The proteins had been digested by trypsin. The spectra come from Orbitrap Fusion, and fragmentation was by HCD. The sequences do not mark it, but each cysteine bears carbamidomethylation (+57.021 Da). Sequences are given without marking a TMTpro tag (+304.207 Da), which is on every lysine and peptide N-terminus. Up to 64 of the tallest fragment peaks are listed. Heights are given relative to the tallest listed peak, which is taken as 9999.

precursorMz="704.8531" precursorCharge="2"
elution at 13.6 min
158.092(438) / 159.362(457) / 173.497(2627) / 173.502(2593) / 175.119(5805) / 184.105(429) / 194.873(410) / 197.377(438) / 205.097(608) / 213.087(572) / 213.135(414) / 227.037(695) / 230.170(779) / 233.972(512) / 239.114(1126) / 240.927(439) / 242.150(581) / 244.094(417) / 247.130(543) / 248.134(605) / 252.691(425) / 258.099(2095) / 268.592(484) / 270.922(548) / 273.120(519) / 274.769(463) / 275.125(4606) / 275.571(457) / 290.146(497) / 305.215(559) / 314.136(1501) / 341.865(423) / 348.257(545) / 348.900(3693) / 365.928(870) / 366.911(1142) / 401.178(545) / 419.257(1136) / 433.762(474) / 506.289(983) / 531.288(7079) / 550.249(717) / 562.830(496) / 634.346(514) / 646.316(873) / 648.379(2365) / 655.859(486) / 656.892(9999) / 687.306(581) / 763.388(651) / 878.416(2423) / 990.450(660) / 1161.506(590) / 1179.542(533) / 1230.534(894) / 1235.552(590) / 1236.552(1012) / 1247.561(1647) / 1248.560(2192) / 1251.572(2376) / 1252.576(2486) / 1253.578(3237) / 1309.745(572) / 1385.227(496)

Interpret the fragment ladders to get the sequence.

Charge 2+ and m/z 704.8531 put the neutral mass of the precursor at 1407.692 Da.

y series (read from the C-terminus; start 19.018, water plus a proton):
y1 175.119: +156.101 = R
y2 290.146: +115.027 = D
y4 531.288: +241.142 = a gap consistent with L/I + Q
y5 646.316: +115.028 = D
y? 990.450: +344.134 = an unassigned stretch
MH+ - last y ion: 418.25 = N with the terminal +304.21

b ions: N-terminus first, starting mass one proton (1.007):
b1 419.257: +418.250 = N with the terminal +304.21
b2 506.289: +87.032 = S
b3 634.346: +128.057 = Q
b4 763.388: +129.042 = E
b5 878.416: +115.028 = D

Sequence with mass gaps: NSQED[gap 241.142]DR.

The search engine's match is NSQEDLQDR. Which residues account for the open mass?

LQ accounts for the 241.142 gap (calc. 241.143).
Calculated mass 1407.691 Da; observed 1407.692 Da.

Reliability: 99%
Labelled peaks:
y1: 175.119
y2: 290.146
y4: 531.288
y5: 646.316
y8: 990.450
b1: 419.257
b2: 506.289
b3: 634.346
b4: 763.388
b5: 878.416
y1-17: 158.092
y2-17: 273.120
y3-17: 401.178
tag ion: 305.215